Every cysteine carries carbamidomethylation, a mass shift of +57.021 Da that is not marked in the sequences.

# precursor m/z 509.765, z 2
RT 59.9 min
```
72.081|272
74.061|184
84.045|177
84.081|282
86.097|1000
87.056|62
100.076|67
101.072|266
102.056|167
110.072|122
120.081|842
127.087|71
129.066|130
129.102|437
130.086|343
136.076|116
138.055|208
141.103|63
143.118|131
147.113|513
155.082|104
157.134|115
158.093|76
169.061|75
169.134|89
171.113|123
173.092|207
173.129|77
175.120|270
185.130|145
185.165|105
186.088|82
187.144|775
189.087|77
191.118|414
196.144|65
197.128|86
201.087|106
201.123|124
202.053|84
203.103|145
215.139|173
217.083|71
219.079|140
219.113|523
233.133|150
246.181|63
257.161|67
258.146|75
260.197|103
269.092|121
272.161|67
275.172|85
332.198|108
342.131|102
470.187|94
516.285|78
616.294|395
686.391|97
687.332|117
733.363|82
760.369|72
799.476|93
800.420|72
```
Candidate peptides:
- FALAPN(deam)EQK, probability 95%
Share of listed intensity explained: 52%; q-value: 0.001; Order taken from the database: F1-A2, P5-E7
Fragment ions:
mz,ion
84.045,immonium E-H2O
84.081,immonium K-NH3
86.097,immonium L/I
101.072,immonium Q
102.056,immonium E
120.081,immonium F
129.102,y(1)-H2O+
130.086,y(1)-NH3+
147.113,y(1)+
191.118,a(2)+
219.113,b(2)+
257.161,y(2)-H2O+
258.146,y(2)-NH3+
275.172,y(2)+
332.198,b(3)+
342.131,PN(deam)E internal
470.187,PN(deam)EQ internal
616.294,y(5)+
687.332,y(6)+
800.420,y(7)+

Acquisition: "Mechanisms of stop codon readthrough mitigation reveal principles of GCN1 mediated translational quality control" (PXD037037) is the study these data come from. Species listed for the study: Caenorhabditis elegans and Homo sapiens. Proteins were digested with trypsin. Peptides were fragmented with HCD and the spectra were recorded on Q Exactive HF.